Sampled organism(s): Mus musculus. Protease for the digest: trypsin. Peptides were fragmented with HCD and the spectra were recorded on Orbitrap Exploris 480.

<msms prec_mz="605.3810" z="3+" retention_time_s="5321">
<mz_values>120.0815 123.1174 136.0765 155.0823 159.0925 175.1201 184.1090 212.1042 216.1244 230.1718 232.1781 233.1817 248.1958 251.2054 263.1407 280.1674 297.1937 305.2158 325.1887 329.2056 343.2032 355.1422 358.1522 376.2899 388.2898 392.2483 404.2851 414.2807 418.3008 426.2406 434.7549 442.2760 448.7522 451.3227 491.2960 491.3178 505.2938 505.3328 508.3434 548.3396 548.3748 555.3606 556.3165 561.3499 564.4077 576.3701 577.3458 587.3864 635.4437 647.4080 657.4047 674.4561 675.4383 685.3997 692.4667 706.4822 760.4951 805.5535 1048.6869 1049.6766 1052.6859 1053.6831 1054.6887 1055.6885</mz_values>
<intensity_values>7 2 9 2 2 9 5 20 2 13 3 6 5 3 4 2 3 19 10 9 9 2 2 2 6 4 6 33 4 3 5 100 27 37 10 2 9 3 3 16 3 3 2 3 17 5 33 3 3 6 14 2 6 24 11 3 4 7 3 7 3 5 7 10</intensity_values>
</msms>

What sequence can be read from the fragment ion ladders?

In neutral form, the 3+ precursor at m/z 605.3810 has a mass of 1813.121 Da.

We read the y series from the C-terminus, starting from water plus a proton (19.018):
y1 451.3227: +432.3049 = K(+304.21)
y2 564.4077: +113.0850 = L/I
y3 692.4667: +128.0590 = Q
y4 805.5535: +113.0868 = L/I
From the last y ion to the intact peptide (MH+): 1008.57 = a gap, not read here

With a proton (1.007) as the starting point, the b ladder from the N-terminus reads:
b1 404.2851: +403.2778 = V with the terminal +304.21
b2 491.3178: +87.0327 = S
b3 548.3396: +57.0218 = G
b4 685.3997: +137.0601 = H

The complement of y 805.5535 lies 324.18 from b 685.3997: a gap, not read here

That gives (tmtpro)-VSGH[gap 324.18]LQLK(tmtpro); these steps do not settle the rest. Mass does not tell L from I, so L stands for either.

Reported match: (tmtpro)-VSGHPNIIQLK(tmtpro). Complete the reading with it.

- PNI: calculated 324.180, observed 324.18
The peptide's calculated mass is 1813.107 Da.

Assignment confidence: firm, 99%
Peak labels:
305.2158  intact tag
325.1887  int PNI
343.2032  b4++
376.2899  a1
404.2851  b1
448.7522  b6++
451.3227  y1
491.3178  b2
505.2938  b7++
548.3396  b3
564.4077  y2
657.4047  a4
674.4561  y3-H2O
675.4383  y3-NH3
685.3997  b4
692.4667  y3
805.5535  y4